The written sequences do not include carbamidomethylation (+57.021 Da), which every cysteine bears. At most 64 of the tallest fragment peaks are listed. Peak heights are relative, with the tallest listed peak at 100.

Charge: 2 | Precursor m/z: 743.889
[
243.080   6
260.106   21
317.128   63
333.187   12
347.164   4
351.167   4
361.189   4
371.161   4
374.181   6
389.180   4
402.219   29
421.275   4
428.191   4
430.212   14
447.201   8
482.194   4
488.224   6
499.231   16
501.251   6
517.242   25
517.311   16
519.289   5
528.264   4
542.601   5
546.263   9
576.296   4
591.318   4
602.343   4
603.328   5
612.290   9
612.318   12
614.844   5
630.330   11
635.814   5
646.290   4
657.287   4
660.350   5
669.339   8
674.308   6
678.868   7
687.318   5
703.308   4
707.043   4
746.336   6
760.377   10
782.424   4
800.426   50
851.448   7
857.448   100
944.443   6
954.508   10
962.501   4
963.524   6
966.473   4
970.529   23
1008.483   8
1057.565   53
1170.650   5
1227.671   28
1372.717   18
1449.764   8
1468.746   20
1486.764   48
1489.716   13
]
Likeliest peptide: MQGISLGPADLAASR
Certainty: 99%
Mods: none; Theoretical neutral mass: 1485.7610 Da; Intensity explained: 66%; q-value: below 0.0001; Species: Caulobacter vibrioides; Measured neutral mass: 1485.763 Da; Order not fixed by the main ion series: M1-Q2, P8-D10, L11-A12, A13-R15
Explained peaks:
ion	m/z
b2-NH3	243.080
b2	260.106
b3	317.128
y3	333.187
a4	402.219
b4	430.212
b5-H2O	499.231
b5	517.242
y5	517.311
b6-H2O	612.318
b6	630.330
b7-H2O	669.339
y8	800.426
y9	857.448
y10	970.529
y11	1057.565
y12	1170.650
y13	1227.671
p	1486.764

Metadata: The biological material was derived from Caulobacter vibrioides NA1000. The sample: strain: NA1000; material: whole cells. Cleavage enzyme: trypsin. Measured on timsTOF Pro.